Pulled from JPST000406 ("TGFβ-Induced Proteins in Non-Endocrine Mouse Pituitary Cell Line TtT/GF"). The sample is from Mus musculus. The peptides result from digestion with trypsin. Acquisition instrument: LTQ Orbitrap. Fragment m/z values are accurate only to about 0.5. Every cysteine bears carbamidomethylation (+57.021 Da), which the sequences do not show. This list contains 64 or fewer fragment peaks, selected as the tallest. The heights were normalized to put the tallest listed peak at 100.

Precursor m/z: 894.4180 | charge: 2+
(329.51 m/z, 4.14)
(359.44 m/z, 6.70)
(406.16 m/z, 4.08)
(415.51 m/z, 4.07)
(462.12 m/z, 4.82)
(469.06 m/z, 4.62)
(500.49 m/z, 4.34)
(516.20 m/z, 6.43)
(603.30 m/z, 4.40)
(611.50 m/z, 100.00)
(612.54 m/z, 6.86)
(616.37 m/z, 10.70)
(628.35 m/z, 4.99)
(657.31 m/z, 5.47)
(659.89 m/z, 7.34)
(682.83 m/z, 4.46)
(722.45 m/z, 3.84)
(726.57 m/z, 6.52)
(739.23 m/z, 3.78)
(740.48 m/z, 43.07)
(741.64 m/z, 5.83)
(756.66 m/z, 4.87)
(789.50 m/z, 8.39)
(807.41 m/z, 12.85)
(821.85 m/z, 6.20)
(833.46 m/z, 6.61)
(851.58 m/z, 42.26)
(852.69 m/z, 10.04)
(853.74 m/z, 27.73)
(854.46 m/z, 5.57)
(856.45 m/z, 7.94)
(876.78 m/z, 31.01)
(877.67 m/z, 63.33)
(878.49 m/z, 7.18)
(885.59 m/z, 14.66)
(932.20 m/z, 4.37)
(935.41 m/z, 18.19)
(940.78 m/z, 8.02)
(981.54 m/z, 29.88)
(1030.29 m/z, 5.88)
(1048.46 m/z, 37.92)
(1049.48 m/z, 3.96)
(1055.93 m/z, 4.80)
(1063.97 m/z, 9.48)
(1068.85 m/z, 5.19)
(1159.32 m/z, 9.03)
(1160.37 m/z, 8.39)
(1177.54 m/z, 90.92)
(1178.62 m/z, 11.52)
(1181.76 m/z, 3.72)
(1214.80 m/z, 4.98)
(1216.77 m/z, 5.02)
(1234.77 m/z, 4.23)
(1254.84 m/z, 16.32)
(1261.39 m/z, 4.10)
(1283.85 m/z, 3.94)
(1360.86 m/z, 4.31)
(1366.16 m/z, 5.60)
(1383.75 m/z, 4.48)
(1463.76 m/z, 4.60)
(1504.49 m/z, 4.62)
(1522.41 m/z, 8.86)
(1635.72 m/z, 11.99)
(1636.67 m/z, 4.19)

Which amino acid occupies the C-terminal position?
Lysine [K].

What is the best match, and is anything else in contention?
  DCEECIQLEPTFIK[+6.0201], probability 99%

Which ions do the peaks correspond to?
611.50 y5+, 1177.54 b9+, 740.48 y6+, 1048.46 b8+, 981.54 y8+, 853.74 y7+, 935.41 b7+, 1254.84 y10+, 885.59 prec-H2O++, 807.41 b6+, 1635.72 b13+, 1178.62 b9+ M+1, 1159.32 b9-H2O+, 1522.41 b12+, 789.50 b6-H2O+, 612.54 y5+ M+1, 516.20 b4-H2O+, 741.64 y6+ M+1, 1383.75 y11+, 1636.67 b13+ M+1, 1049.48 b8+ M+1, 722.45 y6-H2O+

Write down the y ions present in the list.
y5, y6, y7, y8, y10 and y11.

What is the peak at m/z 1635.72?
The signal at m/z 1635.72 is annotated b13+: the first 13 residues (DCEECIQLEPTFI), charge 1+.

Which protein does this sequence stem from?
Stress-induced-phosphoprotein 1 (Stip1, Q60864), residues 416 to 429.